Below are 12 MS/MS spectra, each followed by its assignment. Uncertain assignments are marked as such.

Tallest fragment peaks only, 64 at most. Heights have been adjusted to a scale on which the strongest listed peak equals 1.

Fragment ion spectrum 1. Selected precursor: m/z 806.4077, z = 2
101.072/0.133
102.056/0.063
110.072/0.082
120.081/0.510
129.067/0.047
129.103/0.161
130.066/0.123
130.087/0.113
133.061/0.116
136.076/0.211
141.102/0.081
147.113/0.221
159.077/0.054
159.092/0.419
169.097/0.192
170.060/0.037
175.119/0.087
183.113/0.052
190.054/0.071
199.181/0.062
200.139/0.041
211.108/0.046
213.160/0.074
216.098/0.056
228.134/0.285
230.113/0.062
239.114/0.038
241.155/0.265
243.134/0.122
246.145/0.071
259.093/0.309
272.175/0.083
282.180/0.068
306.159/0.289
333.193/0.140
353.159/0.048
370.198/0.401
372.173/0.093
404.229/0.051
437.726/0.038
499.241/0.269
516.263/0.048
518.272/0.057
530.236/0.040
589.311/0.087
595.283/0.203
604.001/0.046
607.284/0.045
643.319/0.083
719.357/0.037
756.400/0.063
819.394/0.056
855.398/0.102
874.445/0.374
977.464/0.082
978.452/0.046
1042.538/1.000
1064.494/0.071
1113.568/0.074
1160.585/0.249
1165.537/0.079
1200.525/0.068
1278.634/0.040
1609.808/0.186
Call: [+27.9949]-VIEEAPAPGLSVDMR
ID confidence: strong
Theoretical neutral mass: 1610.7974 Da
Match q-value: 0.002
Annotated peaks: 102.056 imm. E | 175.119 y1 | 213.160 a2 | 241.155 b2 | 306.159 y2 | 370.198 b3 | 437.726 y8^2 | 499.241 b4 | 607.284 y5 | 874.445 y8 | 1042.538 y10 | 1113.568 y11

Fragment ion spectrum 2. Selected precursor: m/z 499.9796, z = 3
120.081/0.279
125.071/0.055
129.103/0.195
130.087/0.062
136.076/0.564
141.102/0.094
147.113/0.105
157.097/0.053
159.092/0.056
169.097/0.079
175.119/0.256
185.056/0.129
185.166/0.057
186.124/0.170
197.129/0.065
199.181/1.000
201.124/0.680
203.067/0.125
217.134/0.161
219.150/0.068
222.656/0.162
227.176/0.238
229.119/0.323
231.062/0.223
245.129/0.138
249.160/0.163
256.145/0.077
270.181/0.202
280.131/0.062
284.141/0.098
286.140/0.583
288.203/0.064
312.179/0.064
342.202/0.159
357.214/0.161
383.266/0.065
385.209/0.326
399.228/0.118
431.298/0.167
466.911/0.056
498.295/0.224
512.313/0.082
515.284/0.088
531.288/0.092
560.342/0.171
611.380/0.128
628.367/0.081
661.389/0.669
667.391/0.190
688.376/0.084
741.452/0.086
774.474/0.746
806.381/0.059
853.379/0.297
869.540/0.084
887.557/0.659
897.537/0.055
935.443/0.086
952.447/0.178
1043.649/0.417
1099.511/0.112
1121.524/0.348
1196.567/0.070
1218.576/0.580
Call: LIDIGVILTEK[+57.0215]VK
ID confidence: moderate
Annotated peaks: 129.103 y1-H2O | 130.087 y1-NH3 | 147.113 y1 | 199.181 a2 | 227.176 b2 | 270.181 int(IGV) | 286.140 int(DIG) | 342.202 b3 | 383.266 int(IGVI) | 385.209 int(DIGV) | 431.298 y3 | 512.313 b5 | 515.284 int(TEK[+57.0215]V) | 560.342 y4 | 611.380 b6 | 661.389 y5 | 774.474 y6 | 869.540 y7-H2O | 887.557 y7 | 1043.649 y9

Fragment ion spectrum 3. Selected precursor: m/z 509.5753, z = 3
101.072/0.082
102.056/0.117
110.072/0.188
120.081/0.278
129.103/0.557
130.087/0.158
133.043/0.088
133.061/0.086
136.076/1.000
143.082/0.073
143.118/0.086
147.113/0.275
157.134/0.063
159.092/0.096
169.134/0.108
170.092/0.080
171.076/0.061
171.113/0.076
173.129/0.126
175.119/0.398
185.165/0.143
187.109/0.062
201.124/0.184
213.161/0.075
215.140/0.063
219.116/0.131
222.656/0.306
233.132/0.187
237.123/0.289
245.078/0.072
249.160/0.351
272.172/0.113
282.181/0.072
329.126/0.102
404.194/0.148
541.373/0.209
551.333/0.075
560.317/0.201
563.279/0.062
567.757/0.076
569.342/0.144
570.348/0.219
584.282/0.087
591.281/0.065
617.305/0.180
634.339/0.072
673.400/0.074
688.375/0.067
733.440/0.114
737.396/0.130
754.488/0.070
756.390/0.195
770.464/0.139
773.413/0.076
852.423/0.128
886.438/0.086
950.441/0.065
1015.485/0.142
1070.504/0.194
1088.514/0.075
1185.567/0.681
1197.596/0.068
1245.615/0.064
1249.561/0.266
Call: TYM[+15.9949]VYDADKFTR isolated at M+1
ID confidence: weak
Annotated peaks: 120.081 imm. F | 136.076 imm. Y | 175.119 y1 | 237.123 a2 | 551.333 y4 | 737.396 y6 | 852.423 y7 | 1015.485 y8 | 1197.596 y10-CH4SO

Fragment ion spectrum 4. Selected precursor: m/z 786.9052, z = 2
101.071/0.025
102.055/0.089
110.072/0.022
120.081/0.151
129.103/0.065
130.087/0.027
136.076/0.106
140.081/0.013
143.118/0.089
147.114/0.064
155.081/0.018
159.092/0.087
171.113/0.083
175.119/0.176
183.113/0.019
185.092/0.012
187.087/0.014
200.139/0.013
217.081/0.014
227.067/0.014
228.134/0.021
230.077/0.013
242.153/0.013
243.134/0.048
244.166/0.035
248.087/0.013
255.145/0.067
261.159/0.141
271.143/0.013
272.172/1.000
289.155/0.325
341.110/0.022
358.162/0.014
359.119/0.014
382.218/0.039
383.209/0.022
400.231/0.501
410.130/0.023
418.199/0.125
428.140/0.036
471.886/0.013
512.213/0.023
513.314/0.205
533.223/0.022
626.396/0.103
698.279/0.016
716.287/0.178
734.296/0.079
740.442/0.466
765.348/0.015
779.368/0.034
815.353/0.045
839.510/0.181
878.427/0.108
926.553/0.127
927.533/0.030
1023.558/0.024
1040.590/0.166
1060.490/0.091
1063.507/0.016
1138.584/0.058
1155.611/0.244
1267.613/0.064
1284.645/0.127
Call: [+27.9949]-FIEDNSVNLLQPR
ID confidence: moderate
Annotated peaks: 101.071 imm. Q | 102.055 imm. E | 120.081 imm. F | 175.119 y1 | 200.139 int(NL-CO) | 228.134 int(NL) | 230.077 int(DN) | 243.134 int(IE) | 255.145 y2-NH3 | 261.159 a2 | 271.143 b2-H2O | 272.172 y2 | 289.155 b2 | 341.110 int(EDN-H2O) | 358.162 int(IED) | 359.119 int(EDN) | 382.218 y3-H2O | 383.209 y3-NH3 | 400.231 y3 | 418.199 b3 | 513.314 y4 | 533.223 b4 | 626.396 y5 | 716.287 b6-H2O | 734.296 b6 | 740.442 y6 | 815.353 b7-H2O | 839.510 y7 | 926.553 y8 | 1023.558 y9-NH3 | 1040.590 y9 | 1060.490 b9 | 1138.584 y10-NH3 | 1155.611 y10 | 1267.613 y11-NH3 | 1284.645 y11

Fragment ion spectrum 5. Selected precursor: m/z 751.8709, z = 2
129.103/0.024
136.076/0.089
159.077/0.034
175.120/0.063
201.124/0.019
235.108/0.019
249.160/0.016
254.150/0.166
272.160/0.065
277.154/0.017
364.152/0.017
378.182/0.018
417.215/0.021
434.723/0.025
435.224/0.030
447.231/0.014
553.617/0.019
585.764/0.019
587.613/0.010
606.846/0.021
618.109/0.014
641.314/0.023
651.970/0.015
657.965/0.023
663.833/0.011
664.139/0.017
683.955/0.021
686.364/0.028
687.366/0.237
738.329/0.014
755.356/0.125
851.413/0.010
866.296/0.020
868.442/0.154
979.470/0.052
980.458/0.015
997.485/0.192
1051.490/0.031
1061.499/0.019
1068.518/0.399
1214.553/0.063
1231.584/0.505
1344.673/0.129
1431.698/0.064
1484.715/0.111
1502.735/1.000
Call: ASIYAEINH[+57.0215]GTNR
ID confidence: moderate
Annotated peaks: 136.076 imm. Y | 159.077 b2 | 175.120 y1 | 201.124 int(SI) | 235.108 int(YA) | 249.160 int(IY-CO) | 254.150 b3-H2O | 272.160 b3 | 277.154 int(IY) | 364.152 int(YAE) | 378.182 y6^2 | 417.215 b4-H2O | 434.723 y7^2 | 435.224 b4 | 447.231 y4 | 641.314 y5 | 663.833 y11-H2O^2 | 738.329 y6-NH3 | 755.356 y6 | 851.413 y7-NH3 | 868.442 y7 | 979.470 y8-H2O | 980.458 y8-NH3 | 997.485 y8 | 1051.490 y9-NH3 | 1068.518 y9 | 1214.553 y10-NH3 | 1231.584 y10 | 1344.673 y11 | 1431.698 y12 | 1502.735 prec

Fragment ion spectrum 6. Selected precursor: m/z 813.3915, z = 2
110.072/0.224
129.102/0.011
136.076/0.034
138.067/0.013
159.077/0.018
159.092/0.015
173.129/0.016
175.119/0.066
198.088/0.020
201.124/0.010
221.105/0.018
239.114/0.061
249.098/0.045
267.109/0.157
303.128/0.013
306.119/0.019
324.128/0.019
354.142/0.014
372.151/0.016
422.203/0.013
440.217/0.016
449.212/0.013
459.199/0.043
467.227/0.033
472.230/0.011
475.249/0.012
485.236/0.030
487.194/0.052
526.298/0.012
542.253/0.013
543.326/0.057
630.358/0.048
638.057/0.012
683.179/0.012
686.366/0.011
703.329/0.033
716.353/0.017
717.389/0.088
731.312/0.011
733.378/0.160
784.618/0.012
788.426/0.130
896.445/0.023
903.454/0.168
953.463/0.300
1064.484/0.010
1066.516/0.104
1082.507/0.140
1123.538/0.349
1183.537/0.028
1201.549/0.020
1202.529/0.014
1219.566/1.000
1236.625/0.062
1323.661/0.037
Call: GTGSSLGYDASSPASLR
ID confidence: very strong
Theoretical neutral mass: 1624.7693 Da
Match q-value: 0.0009
Specificity: one end was not made by the enzyme
Annotated peaks: 136.076 imm. Y | 159.077 b2 | 175.119 y1 | 198.088 b3-H2O | 303.128 b4 | 372.151 b5-H2O | 485.236 b6-H2O | 526.298 y5-NH3 | 542.253 b7-H2O | 543.326 y5 | 630.358 y6 | 717.389 y7 | 788.426 y8 | 903.454 y9 | 1066.516 y10 | 1123.538 y11 | 1236.625 y12 | 1323.661 y13

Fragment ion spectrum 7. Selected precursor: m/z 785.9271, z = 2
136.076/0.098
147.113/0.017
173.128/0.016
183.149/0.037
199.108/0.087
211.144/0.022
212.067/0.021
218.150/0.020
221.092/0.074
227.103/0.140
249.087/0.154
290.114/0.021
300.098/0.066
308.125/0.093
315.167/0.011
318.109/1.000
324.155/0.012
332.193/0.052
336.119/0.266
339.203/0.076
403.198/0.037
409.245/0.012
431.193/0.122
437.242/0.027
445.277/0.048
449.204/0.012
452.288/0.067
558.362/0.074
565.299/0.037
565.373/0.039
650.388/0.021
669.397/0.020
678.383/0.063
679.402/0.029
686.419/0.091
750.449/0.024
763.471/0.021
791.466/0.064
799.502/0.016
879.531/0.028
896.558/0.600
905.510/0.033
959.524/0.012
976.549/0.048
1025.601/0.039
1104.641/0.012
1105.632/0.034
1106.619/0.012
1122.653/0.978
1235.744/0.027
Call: [+27.9949]-GYSLPEPIQLLNAK
ID confidence: strong
Other contenders: GYS[+27.9949]LPEPIQLLNAK, very weak
Theoretical neutral mass: 1569.8403 Da
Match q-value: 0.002
Annotated peaks under the best match: 136.076 imm. Y | 147.113 y1 | 183.149 int(LP-CO) | 199.108 int(PE-CO) | 211.144 int(LP) | 218.150 y2 | 221.092 a2 | 227.103 int(PE) | 249.087 b2 | 308.125 a3 | 315.167 y3-NH3 | 318.109 b3-H2O | 324.155 int(PEP) | 332.193 y3 | 336.119 b3 | 339.203 int(PIQ) | 431.193 b4-H2O | 437.242 int(LPEP) | 445.277 y4 | 449.204 b4 | 452.288 int(PIQL) | 558.362 y5 | 565.299 int(PEPIQ) | 565.373 int(PIQLL) | 669.397 y6-NH3 | 678.383 int(PEPIQL) | 686.419 y6 | 799.502 y7 | 879.531 y8-NH3 | 896.558 y8 | 1025.601 y9 | 1104.641 y10-H2O | 1105.632 y10-NH3 | 1122.653 y10 | 1235.744 y11

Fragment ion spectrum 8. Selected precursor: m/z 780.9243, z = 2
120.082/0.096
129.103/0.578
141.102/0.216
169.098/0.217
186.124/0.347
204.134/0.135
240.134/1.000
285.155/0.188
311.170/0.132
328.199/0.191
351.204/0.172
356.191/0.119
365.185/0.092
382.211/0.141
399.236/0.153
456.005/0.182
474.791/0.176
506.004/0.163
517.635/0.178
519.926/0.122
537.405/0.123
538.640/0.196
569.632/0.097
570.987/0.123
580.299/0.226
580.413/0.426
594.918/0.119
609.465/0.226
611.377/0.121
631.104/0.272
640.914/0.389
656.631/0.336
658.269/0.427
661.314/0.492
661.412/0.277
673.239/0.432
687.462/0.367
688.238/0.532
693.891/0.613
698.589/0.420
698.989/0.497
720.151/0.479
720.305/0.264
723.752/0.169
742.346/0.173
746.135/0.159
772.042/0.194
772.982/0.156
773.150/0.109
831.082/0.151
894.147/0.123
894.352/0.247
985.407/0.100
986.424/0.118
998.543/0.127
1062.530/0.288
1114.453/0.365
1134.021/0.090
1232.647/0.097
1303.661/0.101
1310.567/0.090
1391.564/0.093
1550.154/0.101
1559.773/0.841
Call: KAGAYAGSALYRGFK isolated at M+1
ID confidence: moderate
Annotated peaks: 120.082 imm. F | 129.103 y1-H2O | 240.134 b3-NH3 | 311.170 b4-NH3 | 328.199 b4 | 351.204 y3 | 998.543 y9 | 1232.647 y11

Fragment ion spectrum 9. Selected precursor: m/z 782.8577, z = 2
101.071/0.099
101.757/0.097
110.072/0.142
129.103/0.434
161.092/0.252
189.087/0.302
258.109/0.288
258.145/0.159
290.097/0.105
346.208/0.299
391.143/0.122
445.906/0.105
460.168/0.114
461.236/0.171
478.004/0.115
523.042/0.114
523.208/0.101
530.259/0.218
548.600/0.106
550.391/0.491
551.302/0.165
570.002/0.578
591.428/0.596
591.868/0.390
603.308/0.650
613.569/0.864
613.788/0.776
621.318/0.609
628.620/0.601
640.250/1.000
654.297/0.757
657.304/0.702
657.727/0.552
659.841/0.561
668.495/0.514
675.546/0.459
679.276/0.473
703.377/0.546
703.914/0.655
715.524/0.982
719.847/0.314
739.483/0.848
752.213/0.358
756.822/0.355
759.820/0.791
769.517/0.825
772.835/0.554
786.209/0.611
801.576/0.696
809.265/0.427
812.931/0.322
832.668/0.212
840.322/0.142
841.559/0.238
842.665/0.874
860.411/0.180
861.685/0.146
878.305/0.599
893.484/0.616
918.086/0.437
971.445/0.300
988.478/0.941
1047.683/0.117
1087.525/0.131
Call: TSSDSVQEQAADAQK
ID confidence: strong
Theoretical neutral mass: 1563.7013 Da
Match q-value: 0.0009
Specificity: one end was not made by the enzyme
Annotated peaks: 101.071 imm. Q | 129.103 y1-H2O | 161.092 a2 | 189.087 b2 | 258.109 b3-H2O | 258.145 y2-NH3 | 346.208 y3 | 391.143 b4 | 460.168 b5-H2O | 461.236 y4 | 603.308 y6 | 860.411 y8 | 971.445 y9-NH3 | 988.478 y9 | 1087.525 y10

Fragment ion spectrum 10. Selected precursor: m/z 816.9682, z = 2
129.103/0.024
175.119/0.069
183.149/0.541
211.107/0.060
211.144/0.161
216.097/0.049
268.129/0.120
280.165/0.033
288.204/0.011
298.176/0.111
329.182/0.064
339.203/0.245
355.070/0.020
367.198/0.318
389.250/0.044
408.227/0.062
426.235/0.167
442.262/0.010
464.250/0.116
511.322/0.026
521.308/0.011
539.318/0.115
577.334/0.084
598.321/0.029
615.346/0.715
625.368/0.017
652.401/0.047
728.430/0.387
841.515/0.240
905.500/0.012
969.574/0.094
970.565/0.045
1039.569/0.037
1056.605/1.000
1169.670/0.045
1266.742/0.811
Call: IN[-17.0265]GVPISQILPETLR
ID confidence: moderate
Annotated peaks: 175.119 y1 | 183.149 int(PI-CO) | 211.107 b2 | 211.144 int(PI) | 216.097 int(SQ) | 268.129 b3 | 280.165 int(PIS-H2O) | 288.204 y2 | 298.176 int(PIS) | 329.182 int(ISQ) | 339.203 a4 | 367.198 b4 | 389.250 y3 | 426.235 int(PISQ) | 442.262 int(ISQI) | 464.250 b5 | 539.318 int(PISQI) | 577.334 b6 | 598.321 y5-NH3 | 615.346 y5 | 652.401 int(PISQIL) | 728.430 y6 | 841.515 y7 | 969.574 y8 | 1039.569 y9-NH3 | 1056.605 y9 | 1266.742 y11

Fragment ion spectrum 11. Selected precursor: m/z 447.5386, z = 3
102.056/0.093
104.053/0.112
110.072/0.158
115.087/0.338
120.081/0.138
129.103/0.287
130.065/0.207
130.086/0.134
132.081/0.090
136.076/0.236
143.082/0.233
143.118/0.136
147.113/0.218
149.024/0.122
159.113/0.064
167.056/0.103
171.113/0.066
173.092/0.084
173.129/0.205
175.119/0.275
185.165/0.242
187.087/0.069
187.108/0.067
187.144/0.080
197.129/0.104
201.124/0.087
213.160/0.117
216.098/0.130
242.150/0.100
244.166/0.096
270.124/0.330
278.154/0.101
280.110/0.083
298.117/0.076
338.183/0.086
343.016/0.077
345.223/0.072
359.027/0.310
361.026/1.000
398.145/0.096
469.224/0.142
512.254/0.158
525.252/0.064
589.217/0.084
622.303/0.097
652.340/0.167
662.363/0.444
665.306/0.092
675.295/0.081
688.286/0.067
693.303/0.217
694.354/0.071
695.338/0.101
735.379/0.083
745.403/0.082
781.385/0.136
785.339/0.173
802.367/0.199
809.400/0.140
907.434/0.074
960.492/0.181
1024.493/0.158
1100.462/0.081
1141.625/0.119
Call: EWSQM[+15.9949]PFKDR isolated at M+1
ID confidence: moderate
Annotated peaks: 102.056 a1 | 104.053 imm. M | 120.081 imm. F | 175.119 y1 | 298.117 b2-H2O | 662.363 y5 | 745.403 y6-CH4SO | 809.400 y6 | 960.492 y8-CH4SO | 1024.493 y8

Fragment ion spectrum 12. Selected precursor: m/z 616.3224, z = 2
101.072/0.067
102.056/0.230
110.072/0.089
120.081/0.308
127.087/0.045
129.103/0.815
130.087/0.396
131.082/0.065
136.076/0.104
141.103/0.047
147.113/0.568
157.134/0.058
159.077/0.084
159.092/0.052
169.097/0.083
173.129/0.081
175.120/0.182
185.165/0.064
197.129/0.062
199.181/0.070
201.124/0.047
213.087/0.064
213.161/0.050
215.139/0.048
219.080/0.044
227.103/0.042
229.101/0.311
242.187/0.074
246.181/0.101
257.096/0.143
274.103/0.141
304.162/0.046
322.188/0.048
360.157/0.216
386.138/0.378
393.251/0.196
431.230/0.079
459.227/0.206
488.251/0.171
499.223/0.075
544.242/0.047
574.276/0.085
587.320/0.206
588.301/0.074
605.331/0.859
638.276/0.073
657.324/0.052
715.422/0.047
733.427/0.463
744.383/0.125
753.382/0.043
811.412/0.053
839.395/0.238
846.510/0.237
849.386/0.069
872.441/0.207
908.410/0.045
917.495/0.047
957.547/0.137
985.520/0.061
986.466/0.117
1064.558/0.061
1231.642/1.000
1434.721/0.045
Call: C[+39.9949]IEIKPDFVK
ID confidence: moderate
Annotated peaks: 102.056 imm. E | 120.081 imm. F | 129.103 y1-H2O | 130.087 y1-NH3 | 147.113 y1 | 213.087 int(PD) | 229.101 a2 | 242.187 int(IK) | 246.181 y2 | 257.096 b2 | 360.157 int(PDF) | 386.138 b3 | 393.251 y3 | 459.227 int(PDFV) | 488.251 int(KPDF) | 499.223 b4 | 587.320 y5-H2O | 588.301 y5-NH3 | 605.331 y5 | 733.427 y6 | 839.395 b7 | 846.510 y7 | 957.547 y8-H2O | 986.466 b8 | 1231.642 prec

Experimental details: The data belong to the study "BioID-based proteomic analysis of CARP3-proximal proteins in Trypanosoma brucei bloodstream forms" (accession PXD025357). The origin of the sample is Trypanosoma brucei. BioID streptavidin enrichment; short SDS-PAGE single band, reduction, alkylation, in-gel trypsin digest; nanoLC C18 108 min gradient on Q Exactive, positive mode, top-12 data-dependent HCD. Digested with trypsin. Mass spectrometer used: Q Exactive. Where isotope peaks gave a fragment's charge, it was converted to its singly charged m/z.